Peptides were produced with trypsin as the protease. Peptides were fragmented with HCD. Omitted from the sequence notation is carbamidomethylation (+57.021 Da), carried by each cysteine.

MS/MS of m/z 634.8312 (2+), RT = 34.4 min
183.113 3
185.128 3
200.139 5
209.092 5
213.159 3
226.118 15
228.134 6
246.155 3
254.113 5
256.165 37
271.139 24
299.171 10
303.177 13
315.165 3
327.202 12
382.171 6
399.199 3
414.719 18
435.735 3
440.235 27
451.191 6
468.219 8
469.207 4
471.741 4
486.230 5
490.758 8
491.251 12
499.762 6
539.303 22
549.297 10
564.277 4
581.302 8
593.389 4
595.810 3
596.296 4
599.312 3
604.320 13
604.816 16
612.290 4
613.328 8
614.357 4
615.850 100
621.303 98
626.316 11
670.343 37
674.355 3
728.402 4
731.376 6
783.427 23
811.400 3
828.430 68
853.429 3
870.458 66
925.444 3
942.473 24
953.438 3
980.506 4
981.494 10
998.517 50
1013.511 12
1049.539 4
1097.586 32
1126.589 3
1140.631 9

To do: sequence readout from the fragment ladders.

With m/z 634.8312 and charge 2+, the precursor has a neutral mass of 1267.648 Da.

In the y series, reading runs from the C-terminus and begins at water plus a proton (19.018):
y2 303.177: +284.159 = possibly Q + R (order not shown)
y3 440.235: +137.058 = H
y4 539.303: +99.068 = V
y5 670.343: +131.040 = M
y6 783.427: +113.084 = L/I
y7 870.458: +87.031 = S
y8 998.517: +128.059 = Q
y9 1097.586: +99.069 = V
Final y -> MH+: 171.07 = possibly G + N (order not shown)

In the b series, reading runs from the N-terminus and begins at a proton (1.007):
b2 271.139: +270.132 = possibly N + R (order not shown)
b3 399.199: +128.060 = Q
b4 486.230: +87.031 = S
b5 599.312: +113.082 = L/I

These steps get as far as [171.07]VQSLMVH[284.159], leaving the gaps open. L = Leu or Ile.

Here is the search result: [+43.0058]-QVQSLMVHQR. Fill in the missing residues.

171.07: [+43.0058]-Q, 171.064 by calculation
284.159: QR, 284.160 by calculation
The whole peptide comes to 1267.646 Da, against 1267.648 measured.

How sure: 99%
Peak assignments: 200.14 internal-VQ-CO; 228.13 internal-VQ; 254.11 b2-NH3; 271.14 b2; 303.18 y2; 315.17 internal-VQS; 382.17 b3-NH3; 399.20 b3; 435.74 y7++; 440.24 y3; 468.22 b4-H2O; 469.21 b4-NH3; 486.23 b4; 490.76 y8-H2O++; 491.25 y8-NH3++; 499.76 y8++; 539.30 y4; 549.30 y9++; 581.30 b5-H2O; 599.31 b5; 626.32 prec-NH3++; 670.34 y5; 783.43 y6; 853.43 y7-NH3; 870.46 y7; 980.51 y8-H2O; 981.49 y8-NH3; 998.52 y8; 1097.59 y9